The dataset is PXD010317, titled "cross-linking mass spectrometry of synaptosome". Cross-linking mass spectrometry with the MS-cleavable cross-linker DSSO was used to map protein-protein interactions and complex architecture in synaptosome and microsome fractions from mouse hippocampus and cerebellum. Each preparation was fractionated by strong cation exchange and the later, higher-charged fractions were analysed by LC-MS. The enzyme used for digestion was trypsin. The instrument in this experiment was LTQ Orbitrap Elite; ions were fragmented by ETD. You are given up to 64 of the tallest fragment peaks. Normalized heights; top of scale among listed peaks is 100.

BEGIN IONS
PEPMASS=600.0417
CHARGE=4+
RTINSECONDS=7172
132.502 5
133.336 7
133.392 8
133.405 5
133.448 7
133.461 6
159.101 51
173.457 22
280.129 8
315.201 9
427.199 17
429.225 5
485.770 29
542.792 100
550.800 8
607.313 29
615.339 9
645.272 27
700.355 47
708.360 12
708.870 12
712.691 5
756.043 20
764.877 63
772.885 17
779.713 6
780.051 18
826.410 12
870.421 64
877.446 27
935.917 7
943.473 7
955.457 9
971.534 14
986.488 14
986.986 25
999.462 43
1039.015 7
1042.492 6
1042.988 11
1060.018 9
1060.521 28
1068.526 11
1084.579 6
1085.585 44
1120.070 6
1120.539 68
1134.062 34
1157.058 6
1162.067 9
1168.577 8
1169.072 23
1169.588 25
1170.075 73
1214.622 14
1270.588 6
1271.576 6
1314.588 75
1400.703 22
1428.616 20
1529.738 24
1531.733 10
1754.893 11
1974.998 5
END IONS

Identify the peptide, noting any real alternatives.
DFFSMKPEWENLNQSNVRR, probability 99%

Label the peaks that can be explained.
z1 = 159.10, c2 = 280.13, z2 = 315.20, c3 = 427.20, z7^2 = 429.23, z8^2 = 485.77, z9^2 = 542.79, z10^2 = 607.31, z5 = 615.34, c5 = 645.27, z11^2 = 700.36, z18^3 = 756.04, z12^2 = 764.88, c7 = 870.42, z14^2 = 877.45, c15^2 = 935.92, z16^2 = 986.49, z16^2 13C = 986.99, c8 = 999.46, c17^2 = 1042.49, c17^2 13C = 1042.99, z17^2 = 1060.02, z9 = 1084.58, z9+1 = 1085.59, c18^2 = 1120.54, z10+1 = 1214.62, c10 = 1314.59, z11+1 = 1400.70, c11 = 1428.62, z14+1 = 1754.89

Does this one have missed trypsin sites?
Yes, 1: after R18.